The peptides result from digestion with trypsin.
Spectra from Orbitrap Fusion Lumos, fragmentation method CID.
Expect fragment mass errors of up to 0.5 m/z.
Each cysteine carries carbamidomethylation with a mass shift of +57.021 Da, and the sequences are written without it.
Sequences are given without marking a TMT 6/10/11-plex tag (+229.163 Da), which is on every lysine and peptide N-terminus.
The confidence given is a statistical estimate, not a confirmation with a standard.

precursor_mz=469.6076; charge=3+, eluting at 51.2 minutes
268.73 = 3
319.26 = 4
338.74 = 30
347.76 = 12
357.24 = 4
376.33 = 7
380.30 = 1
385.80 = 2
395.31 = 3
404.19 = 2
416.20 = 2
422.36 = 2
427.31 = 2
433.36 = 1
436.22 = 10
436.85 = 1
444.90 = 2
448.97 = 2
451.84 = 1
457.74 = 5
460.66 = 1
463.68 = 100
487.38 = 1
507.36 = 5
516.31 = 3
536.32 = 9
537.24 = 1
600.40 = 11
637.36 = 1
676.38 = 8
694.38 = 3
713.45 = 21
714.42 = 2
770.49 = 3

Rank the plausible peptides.
- AGELIGTCK - 0.99

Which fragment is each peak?
p-H2O+++ at 463.68 | y4-H2O++ at 338.74 | b5 at 713.45 | y4++ at 347.76 | b4 at 600.40 | b7++ at 436.22 | y2 at 536.32 | y4-H2O at 676.38 | y1 at 376.33 | b8-H2O++ at 507.36 | y3++ at 319.26 | b5++ at 357.24 | y5-H2O++ at 395.31 | y2++ at 268.73 | b6 at 770.49 | y4 at 694.38 | b6++ at 385.80 | y5++ at 404.19 | b5 isotope at 714.42 | y2 isotope at 537.24

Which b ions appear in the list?
b4, b5, b6 and b7.

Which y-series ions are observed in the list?
y1, y2, y3, y4 and y5.

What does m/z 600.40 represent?
m/z 600.40 corresponds to b4, i.e. the first 4 residues (AGEL), charge 1+.

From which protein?
Denticleless protein homolog (DTL, Q9NZJ0), residues 129 to 137.